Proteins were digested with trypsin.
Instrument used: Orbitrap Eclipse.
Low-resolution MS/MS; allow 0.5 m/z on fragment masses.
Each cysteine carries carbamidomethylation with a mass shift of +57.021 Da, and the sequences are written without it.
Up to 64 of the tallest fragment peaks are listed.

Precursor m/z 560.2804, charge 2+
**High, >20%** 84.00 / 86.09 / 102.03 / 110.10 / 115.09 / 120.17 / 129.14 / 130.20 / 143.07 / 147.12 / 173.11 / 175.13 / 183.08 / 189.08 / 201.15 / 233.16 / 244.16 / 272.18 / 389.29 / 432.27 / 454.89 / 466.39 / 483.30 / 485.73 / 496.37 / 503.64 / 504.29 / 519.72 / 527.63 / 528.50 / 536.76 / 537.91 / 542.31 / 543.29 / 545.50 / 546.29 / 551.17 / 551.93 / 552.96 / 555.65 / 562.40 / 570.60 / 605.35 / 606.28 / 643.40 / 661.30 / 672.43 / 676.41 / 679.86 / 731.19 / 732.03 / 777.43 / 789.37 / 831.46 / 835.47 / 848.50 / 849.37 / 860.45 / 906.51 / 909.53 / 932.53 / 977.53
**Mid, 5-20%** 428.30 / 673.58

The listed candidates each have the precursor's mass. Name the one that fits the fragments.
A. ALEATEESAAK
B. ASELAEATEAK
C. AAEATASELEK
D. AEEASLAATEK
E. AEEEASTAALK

C. Matching b and y ions: 2 for A, 3 for B, 10 for C, 4 for D and 6 for E.

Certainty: 99%
Peak annotations: 86.09 -> imm L/I, 115.09 -> a2, 129.14 -> y1-H2O, 143.07 -> b2, 147.12 -> y1, 244.16 -> a3, 272.18 -> b3, 389.29 -> y3, 551.17 -> precursor-H2O²⁺, 605.35 -> y5, 606.28 -> y5 M+1, 676.41 -> y6, 777.43 -> y7, 831.46 -> y8-NH3, 848.50 -> y8, 849.37 -> y8 M+1, 977.53 -> y9